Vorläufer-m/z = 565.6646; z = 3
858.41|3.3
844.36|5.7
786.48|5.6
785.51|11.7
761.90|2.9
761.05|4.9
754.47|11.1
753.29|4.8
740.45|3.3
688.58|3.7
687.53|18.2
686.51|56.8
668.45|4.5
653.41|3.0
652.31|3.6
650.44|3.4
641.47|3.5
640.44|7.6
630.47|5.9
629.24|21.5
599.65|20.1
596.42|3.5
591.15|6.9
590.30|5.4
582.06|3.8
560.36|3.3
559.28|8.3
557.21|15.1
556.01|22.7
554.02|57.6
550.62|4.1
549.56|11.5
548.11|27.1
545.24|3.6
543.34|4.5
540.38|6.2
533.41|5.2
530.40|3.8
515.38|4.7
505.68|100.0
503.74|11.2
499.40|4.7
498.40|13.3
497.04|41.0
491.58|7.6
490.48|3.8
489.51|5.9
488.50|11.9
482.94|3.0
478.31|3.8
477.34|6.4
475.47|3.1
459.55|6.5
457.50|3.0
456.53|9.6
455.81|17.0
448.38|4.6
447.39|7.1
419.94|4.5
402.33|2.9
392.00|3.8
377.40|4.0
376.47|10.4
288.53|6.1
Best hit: K(+229.16)FYNQVSTPLLR
Probability: 90%
Competing matches: none in contention
PTMs: a TMT 6/10/11-plex tag on K1
Chemical formula: C76[13C]4H128N19[15N]O20
Calculated mass: 1693.9718 Da
Precursor mass error: +0.1 ppm
Bonds covered: 3 of 11
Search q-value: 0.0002
From protein: Inter-alpha-trypsin inhibitor heavy chain H2 (Itih2, Q61703)
Peak labels:
455.81 → b5(2+)
488.50 → b2-17
498.40 → y4
499.40 → y4 M+1
505.68 → b6(2+)
599.65 → b8(2+) or y5
640.44 → a3
686.51 → y6
687.53 → y6 M+1
754.47 → a4
785.51 → y7
786.48 → y7 M+1

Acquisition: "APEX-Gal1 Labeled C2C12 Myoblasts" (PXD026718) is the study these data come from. The sample comes from Mus musculus. Recorded for this sample: strain: C2C12; material: myoblast cells; treatment: APEX-galectin-1 proximity labeling; extract: streptavidin enrichment of biotinylated proteins. Proteins were proteolysed with trypsin. The fragmentation method was CID, and the measurements were made on Orbitrap Fusion. Fragment masses are of low resolution, good to about 0.5 m/z.